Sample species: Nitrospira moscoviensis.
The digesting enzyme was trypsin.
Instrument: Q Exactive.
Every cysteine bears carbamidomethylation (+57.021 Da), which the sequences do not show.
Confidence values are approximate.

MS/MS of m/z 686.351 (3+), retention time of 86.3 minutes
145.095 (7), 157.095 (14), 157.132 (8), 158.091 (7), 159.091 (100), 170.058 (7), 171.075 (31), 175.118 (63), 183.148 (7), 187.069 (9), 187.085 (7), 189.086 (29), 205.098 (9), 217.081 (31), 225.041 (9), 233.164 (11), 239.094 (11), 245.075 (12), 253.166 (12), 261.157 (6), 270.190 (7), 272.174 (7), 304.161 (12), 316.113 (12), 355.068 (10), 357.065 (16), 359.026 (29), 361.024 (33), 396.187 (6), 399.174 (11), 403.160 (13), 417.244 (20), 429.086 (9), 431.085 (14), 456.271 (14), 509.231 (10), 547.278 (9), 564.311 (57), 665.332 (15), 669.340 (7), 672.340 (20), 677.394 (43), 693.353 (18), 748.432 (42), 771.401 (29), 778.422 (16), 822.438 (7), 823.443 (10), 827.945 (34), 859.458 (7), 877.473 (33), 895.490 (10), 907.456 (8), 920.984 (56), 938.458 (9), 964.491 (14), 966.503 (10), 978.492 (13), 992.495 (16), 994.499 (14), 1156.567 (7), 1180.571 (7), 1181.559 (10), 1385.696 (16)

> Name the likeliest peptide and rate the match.
TDWLRPPGAADEALFLER
Reliability: 0.99

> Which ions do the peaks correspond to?
159.091 (immonium W); 175.118 (y1); 564.311 (y4); 920.984 (y16 2+); 677.394 (y5); 748.432 (y6); 827.945 (y15 2+); 877.473 (y7); 217.081 (b2); 771.401 (y14 2+); 189.086 (a2); 417.244 (y3); 672.340 (b5); 693.353 (y13 2+); 992.495 (y8); 1385.696 (y13); 456.271 (int WLR); 994.499 (b9); 978.492 (y17 2+); 403.160 (b3); 245.075 (int DE); 304.161 (y2); 316.113 (int ADE); 233.164 (int LF-CO); 509.231 (int PPGAAD); 547.278 (y4-NH3); 187.069 (int AD); 1180.571 (b11); 158.091 (y1-NH3); 859.458 (y7-H2O); 270.190 (int LR); 261.157 (int LF)